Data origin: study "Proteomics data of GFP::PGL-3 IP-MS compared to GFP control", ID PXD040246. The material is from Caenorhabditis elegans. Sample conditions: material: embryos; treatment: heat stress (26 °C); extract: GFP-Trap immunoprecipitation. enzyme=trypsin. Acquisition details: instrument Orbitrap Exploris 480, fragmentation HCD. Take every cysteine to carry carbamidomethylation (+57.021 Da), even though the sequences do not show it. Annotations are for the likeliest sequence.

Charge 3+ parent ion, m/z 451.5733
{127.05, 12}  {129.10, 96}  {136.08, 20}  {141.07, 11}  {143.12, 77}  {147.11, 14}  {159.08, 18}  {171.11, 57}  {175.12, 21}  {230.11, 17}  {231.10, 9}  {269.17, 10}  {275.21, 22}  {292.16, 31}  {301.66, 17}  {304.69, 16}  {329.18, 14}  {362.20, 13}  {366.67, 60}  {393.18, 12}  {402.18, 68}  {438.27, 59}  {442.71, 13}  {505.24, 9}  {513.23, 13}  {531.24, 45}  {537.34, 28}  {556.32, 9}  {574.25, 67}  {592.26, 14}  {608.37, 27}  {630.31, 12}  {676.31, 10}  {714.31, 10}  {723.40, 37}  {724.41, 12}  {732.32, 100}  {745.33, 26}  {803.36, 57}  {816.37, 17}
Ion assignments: 147.11 is y1 | 275.21 is y2 | 438.27 is y3 | 537.34 is y4 | 269.17 is y4++ | 608.37 is y5 | 304.69 is y5++ | 723.40 is y6 | 362.20 is y6++ | 531.24 is b5 | 630.31 is b6 | 745.33 is b7 | 816.37 is b8 | 129.10 is y1-H2O | 513.23 is b5-H2O | 136.08 is Y immonium
Candidates, best first:
1) GDKTEVDAVYKK - confident
Modifications: none | Formula: C59H97N15O21 | Theoretical neutral mass: 1351.6983 Da | Bonds covered: 7 of 11 | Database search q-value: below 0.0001 | Protein match: K Homology domain-containing protein (vgln-1, Q17832) | Precursor neutral mass: 1351.698 Da